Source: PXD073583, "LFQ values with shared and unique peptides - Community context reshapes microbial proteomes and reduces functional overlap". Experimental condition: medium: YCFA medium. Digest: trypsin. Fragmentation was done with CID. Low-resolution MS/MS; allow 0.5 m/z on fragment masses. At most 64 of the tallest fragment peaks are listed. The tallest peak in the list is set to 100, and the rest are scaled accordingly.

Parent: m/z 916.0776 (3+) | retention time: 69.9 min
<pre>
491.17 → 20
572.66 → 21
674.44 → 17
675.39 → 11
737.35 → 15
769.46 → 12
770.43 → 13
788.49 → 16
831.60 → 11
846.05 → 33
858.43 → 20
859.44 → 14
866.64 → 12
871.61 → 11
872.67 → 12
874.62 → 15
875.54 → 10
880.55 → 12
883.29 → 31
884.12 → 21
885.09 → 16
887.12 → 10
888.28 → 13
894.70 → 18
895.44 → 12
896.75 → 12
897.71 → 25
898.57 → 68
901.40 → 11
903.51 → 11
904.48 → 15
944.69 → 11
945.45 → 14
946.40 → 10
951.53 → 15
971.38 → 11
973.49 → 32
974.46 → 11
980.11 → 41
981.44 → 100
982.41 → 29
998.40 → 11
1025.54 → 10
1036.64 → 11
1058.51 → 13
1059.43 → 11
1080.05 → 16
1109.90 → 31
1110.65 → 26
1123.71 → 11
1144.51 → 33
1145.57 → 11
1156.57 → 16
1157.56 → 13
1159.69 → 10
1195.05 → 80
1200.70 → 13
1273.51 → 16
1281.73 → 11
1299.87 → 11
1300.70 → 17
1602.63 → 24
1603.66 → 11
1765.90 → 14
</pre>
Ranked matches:
1. GQAATVFLYTEEYEYPM[+15.9949]SLM[+15.9949]GADK (probable, 90%)
Chemical formula: C122H180N26O42S2; Calculated mass: 2745.2190 Da; Precursor error: -2.9 ppm; Explained intensity: 44%; Protein: Alpha-glucosidase (SAMN02745229_02844, A0A1M5ZZ77); Location: 36-59; Taxon: Butyrivibrio fibrisolvens
Matched peaks:
<pre>
491.17 → 20 [y_9++]
572.66 → 21 [unknown]
674.44 → 17 [unknown]
675.39 → 11 [unknown]
737.35 → 15 [y_7+]
769.46 → 12 [unknown]
770.43 → 13 [b_8-H2O+]
788.49 → 16 [b_8+]
831.60 → 11 [unknown]
846.05 → 33 [unknown]
858.43 → 20 [unknown]
859.44 → 14 [unknown]
866.64 → 12 [unknown]
871.61 → 11 [unknown]
872.67 → 12 [unknown]
874.62 → 15 [b_15-H2O++]
875.54 → 10 [unknown]
880.55 → 12 [unknown]
883.29 → 31 [b_15++]
884.12 → 21 [unknown]
885.09 → 16 [unknown]
887.12 → 10 [unknown]
888.28 → 13 [unknown]
894.70 → 18 [unknown]
895.44 → 12 [unknown]
896.75 → 12 [unknown]
897.71 → 25 [unknown]
898.57 → 68 [y_15++]
901.40 → 11 [unknown]
903.51 → 11 [unknown]
904.48 → 15 [unknown]
944.69 → 11 [unknown]
945.45 → 14 [unknown]
946.40 → 10 [unknown]
951.53 → 15 [b_9+]
971.38 → 11 [unknown]
973.49 → 32 [unknown]
974.46 → 11 [unknown]
980.11 → 41 [y_16++]
981.44 → 100 [y_9+]
982.41 → 29 [y_9+ isotope]
998.40 → 11 [unknown]
1025.54 → 10 [unknown]
1036.64 → 11 [y_17++]
1058.51 → 13 [unknown]
1059.43 → 11 [unknown]
1080.05 → 16 [unknown]
1109.90 → 31 [y_18++]
1110.65 → 26 [unknown]
1123.71 → 11 [unknown]
1144.51 → 33 [y_10+]
1145.57 → 11 [y_10+ isotope]
1156.57 → 16 [unknown]
1157.56 → 13 [unknown]
1159.69 → 10 [y_19++]
1195.05 → 80 [unknown]
1200.70 → 13 [unknown]
1273.51 → 16 [y_11+]
1281.73 → 11 [unknown]
1299.87 → 11 [unknown]
1300.70 → 17 [b_23++]
1602.63 → 24 [b_14+]
1603.66 → 11 [b_14+ isotope]
1765.90 → 14 [b_15+]
</pre>